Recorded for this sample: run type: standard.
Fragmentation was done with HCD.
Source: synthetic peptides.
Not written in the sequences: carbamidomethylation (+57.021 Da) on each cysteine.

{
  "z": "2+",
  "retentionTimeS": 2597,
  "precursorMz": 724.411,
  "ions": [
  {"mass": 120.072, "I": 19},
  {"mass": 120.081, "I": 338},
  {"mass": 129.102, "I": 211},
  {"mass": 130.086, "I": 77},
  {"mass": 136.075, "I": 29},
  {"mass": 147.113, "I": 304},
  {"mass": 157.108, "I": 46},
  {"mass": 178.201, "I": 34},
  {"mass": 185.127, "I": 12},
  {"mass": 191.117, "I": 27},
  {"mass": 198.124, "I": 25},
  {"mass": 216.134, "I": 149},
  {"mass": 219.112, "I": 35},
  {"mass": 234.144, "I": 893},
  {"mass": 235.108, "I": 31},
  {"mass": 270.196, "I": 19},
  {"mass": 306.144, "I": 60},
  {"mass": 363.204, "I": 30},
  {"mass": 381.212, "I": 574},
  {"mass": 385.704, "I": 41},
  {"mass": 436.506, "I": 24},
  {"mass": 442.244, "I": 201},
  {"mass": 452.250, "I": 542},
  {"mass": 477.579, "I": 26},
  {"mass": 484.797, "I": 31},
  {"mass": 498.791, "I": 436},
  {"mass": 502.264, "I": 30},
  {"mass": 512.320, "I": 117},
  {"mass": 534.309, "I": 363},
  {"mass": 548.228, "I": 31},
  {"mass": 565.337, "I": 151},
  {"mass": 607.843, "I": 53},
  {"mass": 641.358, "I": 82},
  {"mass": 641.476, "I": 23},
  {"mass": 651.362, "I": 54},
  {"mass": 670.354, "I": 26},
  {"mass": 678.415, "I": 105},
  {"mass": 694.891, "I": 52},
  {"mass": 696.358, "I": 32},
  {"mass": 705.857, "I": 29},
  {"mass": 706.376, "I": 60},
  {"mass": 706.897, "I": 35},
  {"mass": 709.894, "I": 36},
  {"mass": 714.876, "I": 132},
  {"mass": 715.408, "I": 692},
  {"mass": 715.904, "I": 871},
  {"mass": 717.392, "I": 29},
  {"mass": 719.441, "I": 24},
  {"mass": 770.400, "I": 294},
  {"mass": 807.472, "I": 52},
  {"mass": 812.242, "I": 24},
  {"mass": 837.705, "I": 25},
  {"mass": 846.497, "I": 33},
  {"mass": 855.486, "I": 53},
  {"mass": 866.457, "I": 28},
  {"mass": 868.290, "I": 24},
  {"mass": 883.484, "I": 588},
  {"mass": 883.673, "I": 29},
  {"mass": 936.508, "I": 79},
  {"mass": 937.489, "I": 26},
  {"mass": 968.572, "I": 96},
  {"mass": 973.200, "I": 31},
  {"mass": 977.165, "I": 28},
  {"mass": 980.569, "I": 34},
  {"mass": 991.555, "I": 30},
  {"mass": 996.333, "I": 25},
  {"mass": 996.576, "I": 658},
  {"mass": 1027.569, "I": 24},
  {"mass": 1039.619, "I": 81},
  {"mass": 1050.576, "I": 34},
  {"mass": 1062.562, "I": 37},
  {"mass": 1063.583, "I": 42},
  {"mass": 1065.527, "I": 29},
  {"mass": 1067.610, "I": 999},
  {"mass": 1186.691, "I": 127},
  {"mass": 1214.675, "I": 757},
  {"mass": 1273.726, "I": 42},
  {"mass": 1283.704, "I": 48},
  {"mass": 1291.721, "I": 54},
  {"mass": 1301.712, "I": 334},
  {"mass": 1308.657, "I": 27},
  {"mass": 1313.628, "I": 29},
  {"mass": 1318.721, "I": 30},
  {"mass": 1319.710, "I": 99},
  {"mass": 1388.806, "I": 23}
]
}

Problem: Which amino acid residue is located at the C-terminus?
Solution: The residue is lysine (K).

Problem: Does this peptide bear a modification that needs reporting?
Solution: Nope.

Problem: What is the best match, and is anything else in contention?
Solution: RLLEEEIIAFSK
Posterior probability: 99%

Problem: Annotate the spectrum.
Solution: [(120.081, "Imm-F"), (129.102, "y1-H2O"), (130.086, "y1-NH3"), (147.113, "y1"), (185.127, "int. IA"), (191.117, "int. AF-CO"), (216.134, "y2-H2O"), (219.112, "int. AF"), (234.144, "y2"), (235.108, "int. FS"), (270.196, "b2"), (306.144, "int. AFS"), (363.204, "y3-H2O"), (381.212, "y3"), (385.704, "b6²⁺"), (442.244, "b7²⁺"), (452.250, "y4"), (498.791, "b8²⁺"), (512.320, "b4"), (534.309, "b9²⁺"), (565.337, "y5"), (607.843, "b10²⁺"), (641.358, "b5"), (651.362, "b11²⁺"), (678.415, "y6"), (715.408, "precursor-H2O²⁺"), (715.904, "precursor-NH3²⁺"), (770.400, "b6"), (807.472, "y7"), (866.457, "b7-NH3"), (883.484, "b7"), (936.508, "y8"), (968.572, "a8"), (996.576, "b8"), (1039.619, "a9"), (1050.576, "b9-NH3"), (1065.527, "y9"), (1067.610, "b9"), (1186.691, "a10"), (1214.675, "b10"), (1273.726, "y11-H2O"), (1283.704, "b11-H2O"), (1291.721, "y11"), (1301.712, "b11")]

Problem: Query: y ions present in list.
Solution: y1, y2, y3, y4, y5, y6, y7, y8, y9 and y11.